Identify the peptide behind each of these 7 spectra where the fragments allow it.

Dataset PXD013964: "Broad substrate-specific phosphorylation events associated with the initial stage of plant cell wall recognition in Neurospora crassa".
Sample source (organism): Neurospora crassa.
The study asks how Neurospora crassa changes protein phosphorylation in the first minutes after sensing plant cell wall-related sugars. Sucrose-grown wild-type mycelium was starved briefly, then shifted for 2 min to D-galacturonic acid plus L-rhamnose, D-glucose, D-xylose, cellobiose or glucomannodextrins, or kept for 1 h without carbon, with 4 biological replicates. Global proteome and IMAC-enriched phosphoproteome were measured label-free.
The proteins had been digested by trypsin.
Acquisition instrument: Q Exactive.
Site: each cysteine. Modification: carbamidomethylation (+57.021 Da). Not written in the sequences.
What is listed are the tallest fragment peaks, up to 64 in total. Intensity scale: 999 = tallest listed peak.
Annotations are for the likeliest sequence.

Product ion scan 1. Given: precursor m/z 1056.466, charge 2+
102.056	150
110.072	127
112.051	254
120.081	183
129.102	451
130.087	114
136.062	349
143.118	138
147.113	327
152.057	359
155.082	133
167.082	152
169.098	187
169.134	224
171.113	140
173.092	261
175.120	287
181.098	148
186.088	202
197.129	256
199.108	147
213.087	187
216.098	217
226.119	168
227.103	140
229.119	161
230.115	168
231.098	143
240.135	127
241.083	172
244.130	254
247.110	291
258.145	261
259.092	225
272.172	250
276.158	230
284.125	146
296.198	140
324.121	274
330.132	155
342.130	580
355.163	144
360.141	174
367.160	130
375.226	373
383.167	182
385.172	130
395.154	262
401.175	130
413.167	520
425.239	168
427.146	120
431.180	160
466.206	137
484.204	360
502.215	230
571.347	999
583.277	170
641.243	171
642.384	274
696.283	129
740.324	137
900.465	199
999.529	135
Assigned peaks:
102.056 a1
129.102 y1-H2O
130.087 y1-NH3
143.118 AV-CO internal
147.113 y1
155.082 TA-H2O internal
169.098 AP internal
169.134 PV-CO internal
171.113 AV internal
173.092 TA internal
197.129 PV internal
226.119 TAA-H2O internal
229.119 VE internal
231.098 a2
241.083 b2-H2O
244.130 TAA internal
258.145 y2-H2O
259.092 b2
276.158 y2
296.198 PVV internal
330.132 EEA internal
342.130 b3-H2O
360.141 b3
375.226 y3
413.167 b4-H2O
425.239 PVVE internal
431.180 b4
484.204 b5-H2O
502.215 b5
571.347 y5
583.277 b6-H2O
642.384 y6
900.465 y8
999.529 y9
Proposed sequence: EETAAVET(+79.97)SDVEEAPVVEK
How sure: 65%
Runners-up: EETAAVETS(+79.97)DVEEAPVVEK [35%]
The doubt is over which residue is modified.
Organism: Neurospora crassa

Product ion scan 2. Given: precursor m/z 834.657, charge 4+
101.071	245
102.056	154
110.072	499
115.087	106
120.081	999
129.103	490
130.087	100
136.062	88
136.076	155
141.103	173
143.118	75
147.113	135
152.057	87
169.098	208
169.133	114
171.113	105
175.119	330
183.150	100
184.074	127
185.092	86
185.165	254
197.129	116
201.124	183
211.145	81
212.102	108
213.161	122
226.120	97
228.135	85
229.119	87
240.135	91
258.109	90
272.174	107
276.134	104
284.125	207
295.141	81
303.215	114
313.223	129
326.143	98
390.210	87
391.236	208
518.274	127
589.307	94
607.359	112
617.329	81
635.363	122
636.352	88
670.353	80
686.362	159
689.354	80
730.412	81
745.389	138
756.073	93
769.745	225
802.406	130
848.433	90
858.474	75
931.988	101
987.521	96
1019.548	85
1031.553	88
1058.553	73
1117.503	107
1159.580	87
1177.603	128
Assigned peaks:
101.071 immonium Q
102.056 immonium E
110.072 immonium H
120.081 immonium F
129.103 y1-H2O
130.087 y1-NH3
147.113 y1
197.129 b4-NH3²⁺
303.215 y2
313.223 b3
589.307 y10²⁺
607.359 b6-H3PO4
745.389 y6
931.988 y17-H3PO4²⁺
1159.580 y10-H2O
1177.603 y10
Proposed sequence: KLAPNT(+79.97)PPSLFQPAPSHIT(+79.97)PPHTPTEDRK with an M+1 precursor
How sure: 50%
Runners-up: KLAPNT(+79.97)PPSLFQPAPS(+79.97)HITPPHTPTEDRK with an M+1 precursor [25%]; KLAPNTPPS(+79.97)LFQPAPSHIT(+79.97)PPHTPTEDRK with an M+1 precursor [5%]
The doubt is over which residue is modified.

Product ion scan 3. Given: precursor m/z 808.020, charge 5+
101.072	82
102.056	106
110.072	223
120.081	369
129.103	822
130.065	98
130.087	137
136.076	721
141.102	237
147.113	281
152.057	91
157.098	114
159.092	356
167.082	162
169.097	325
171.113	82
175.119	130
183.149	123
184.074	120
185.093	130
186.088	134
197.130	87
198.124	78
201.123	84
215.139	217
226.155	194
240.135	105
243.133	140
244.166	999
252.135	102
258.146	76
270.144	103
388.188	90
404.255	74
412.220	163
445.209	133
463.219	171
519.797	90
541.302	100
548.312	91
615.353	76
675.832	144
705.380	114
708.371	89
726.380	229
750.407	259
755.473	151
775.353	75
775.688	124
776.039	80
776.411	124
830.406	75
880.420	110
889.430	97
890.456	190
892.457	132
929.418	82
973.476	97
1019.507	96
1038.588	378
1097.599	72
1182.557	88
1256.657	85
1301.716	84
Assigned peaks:
101.072 immonium Q
110.072 immonium H
129.103 y1-H2O
130.087 y1-NH3
141.102 a2
147.113 y1
159.092 immonium W
169.097 b2
226.155 y2-H2O
240.135 b3
244.166 y2
252.135 PAT-H2O internal
258.146 TVG internal
270.144 PAT internal
412.220 y11³⁺
541.302 b6
708.371 b8-H2O
726.380 b8
750.407 y14²⁺
890.456 y16²⁺
892.457 b10-H2O
1097.599 y10
Proposed sequence: APATTVGQPSLNPLSRPVPIDGSVT(+79.97)PPAHPTADGLWIPK with an M+1 precursor
How sure: 45%
Runners-up: APATTVGQPSLN(+0.98)PLSRPVPIDGSVT(+79.97)PPAHPTADGLWIPK [10%]; APATTVGQPSLNPLSRPVPIDGS(+79.97)VTPPAHPTADGLWIPK with an M+1 precursor [10%]; APATTVGQPSLNPLS(+79.97)RPVPIDGSVTPPAHPTADGLWIPK with an M+1 precursor [10%]

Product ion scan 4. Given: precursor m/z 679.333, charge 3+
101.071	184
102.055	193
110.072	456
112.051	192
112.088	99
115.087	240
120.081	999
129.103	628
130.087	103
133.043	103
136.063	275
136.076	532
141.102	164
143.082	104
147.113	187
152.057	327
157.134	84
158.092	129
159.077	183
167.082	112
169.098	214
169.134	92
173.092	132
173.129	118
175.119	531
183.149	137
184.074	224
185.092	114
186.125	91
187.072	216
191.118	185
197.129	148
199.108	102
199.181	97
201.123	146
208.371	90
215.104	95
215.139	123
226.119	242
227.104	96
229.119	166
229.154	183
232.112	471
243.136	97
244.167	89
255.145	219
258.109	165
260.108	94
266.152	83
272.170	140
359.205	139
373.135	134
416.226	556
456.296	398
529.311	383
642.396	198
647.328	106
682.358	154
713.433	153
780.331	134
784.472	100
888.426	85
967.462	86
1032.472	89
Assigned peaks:
112.088 immonium R-NH3
158.092 y1-NH3
175.119 y1
186.125 a2
255.145 y2-NH3
258.109 DAA internal
272.170 y2
359.205 y3
373.135 DAAD internal
416.226 y4
529.311 y5
642.396 y6
682.358 b7-H3PO4
713.433 y7
780.331 b7
784.472 y8
Proposed sequence: VNS(+79.97)ATNIVDAADAAILGSPR with an M+1 precursor
How sure: 50%
Runners-up: VNSAT(+79.97)NIVDAADAAILGSPR with an M+1 precursor [40%]
The doubt is over which residue is modified.
Organism: Neurospora crassa

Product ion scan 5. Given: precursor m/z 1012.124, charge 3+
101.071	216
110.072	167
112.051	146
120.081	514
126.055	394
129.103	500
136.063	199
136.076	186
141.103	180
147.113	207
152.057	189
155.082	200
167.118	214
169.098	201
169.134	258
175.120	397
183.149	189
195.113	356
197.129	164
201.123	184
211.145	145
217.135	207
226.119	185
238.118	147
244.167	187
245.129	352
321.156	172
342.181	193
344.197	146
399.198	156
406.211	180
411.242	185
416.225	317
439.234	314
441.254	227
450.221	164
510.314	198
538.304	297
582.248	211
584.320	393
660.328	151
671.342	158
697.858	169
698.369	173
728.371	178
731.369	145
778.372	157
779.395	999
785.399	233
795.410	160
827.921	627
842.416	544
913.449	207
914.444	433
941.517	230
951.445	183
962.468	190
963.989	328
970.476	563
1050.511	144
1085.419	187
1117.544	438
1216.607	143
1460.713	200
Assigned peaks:
120.081 immonium F
141.103 a2
155.082 PG internal
167.118 PP-CO internal
169.098 b2
169.134 PV-CO internal
175.120 y1
195.113 PP internal
197.129 PV internal
217.135 PF-CO internal
226.119 APG internal
238.118 b3-H3PO4
245.129 PF internal
342.181 PPF internal
344.197 PFV internal
399.198 y4-NH3
406.211 b5-H3PO4
416.225 y4
439.234 PPPF internal
441.254 PPFV internal
538.304 PPPFV internal
584.320 y6
671.342 y7
728.371 y8
779.395 y17²⁺
785.399 y9
827.921 y18²⁺
842.416 y10
913.449 y11
970.476 y12
1085.419 b12-H3PO4
1117.544 y13
1216.607 y14
1460.713 y16
Proposed sequence: APS(+79.97)PAPGEGTGT(+79.97)PVPPPFVFGAGGGSPAPSGR with an M+1 precursor
How sure: 80%
Runners-up: APS(+79.97)PAPGEGT(+79.97)GTPVPPPFVFGAGGGSPAPSGR with an M+1 precursor [15%]
The doubt is over which residue is modified.
Organism: Neurospora crassa

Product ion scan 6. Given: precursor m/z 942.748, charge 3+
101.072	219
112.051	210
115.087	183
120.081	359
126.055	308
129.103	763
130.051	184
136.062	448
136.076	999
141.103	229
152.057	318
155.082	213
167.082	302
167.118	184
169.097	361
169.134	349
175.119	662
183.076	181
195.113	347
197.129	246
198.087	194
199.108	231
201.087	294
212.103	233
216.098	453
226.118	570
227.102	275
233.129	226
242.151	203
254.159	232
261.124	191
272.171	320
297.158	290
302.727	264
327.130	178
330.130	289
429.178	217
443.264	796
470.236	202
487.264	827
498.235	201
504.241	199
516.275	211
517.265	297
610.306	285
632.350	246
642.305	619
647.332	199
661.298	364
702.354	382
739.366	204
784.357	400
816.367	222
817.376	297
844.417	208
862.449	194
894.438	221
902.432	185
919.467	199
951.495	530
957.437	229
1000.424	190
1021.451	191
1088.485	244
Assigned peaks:
101.072 immonium Q
136.076 immonium Y
175.119 y1
242.151 b2
470.236 y4-NH3
487.264 y4
702.354 y6
816.367 y15²⁺
817.376 y7
902.432 b8-H3PO4
957.437 y9-CH4SO
1000.424 b8
1021.451 y9
1088.485 y10-CH4SO
Proposed sequence: LQPS(+79.97)PAYYPPPPDGLMGM(+15.99)DSQPSQR with an M+1 precursor
How sure: 60%
Runners-up: LQPSPAYY(+79.97)PPPPDGLMGM(+15.99)DSQPSQR with an M+1 precursor [15%]; LQPS(+79.97)PAYYPPPPDGLM(+15.99)GMDSQPSQR with an M+1 precursor [5%]; LQPSPAY(+79.97)YPPPPDGLMGM(+15.99)DSQPSQR with an M+1 precursor [5%]
The doubt is over which residue is modified.
Organism: Neurospora crassa

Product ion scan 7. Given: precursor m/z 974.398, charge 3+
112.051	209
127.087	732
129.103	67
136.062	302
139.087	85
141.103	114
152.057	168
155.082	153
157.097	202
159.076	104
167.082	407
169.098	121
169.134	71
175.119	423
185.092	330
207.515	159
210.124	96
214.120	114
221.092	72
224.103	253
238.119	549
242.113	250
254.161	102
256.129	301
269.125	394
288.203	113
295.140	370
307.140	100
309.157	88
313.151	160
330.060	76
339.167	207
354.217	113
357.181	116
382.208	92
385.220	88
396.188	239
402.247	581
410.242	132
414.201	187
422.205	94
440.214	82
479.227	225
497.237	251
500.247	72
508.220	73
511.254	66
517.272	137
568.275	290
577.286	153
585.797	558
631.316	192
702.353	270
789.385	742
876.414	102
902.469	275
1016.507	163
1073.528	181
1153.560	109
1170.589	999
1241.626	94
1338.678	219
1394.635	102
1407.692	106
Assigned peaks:
175.119 y1
789.385 y7-H2O
Proposed sequence: NGGGTEGTPESTTEANADAAS(+79.97)DCSRSAAR with an M+1 precursor
How sure: 20%
Runners-up: QPSPTSAHN(+0.98)SNPAS(+79.97)DSGTEADDEHFLK with an M+1 precursor [15%]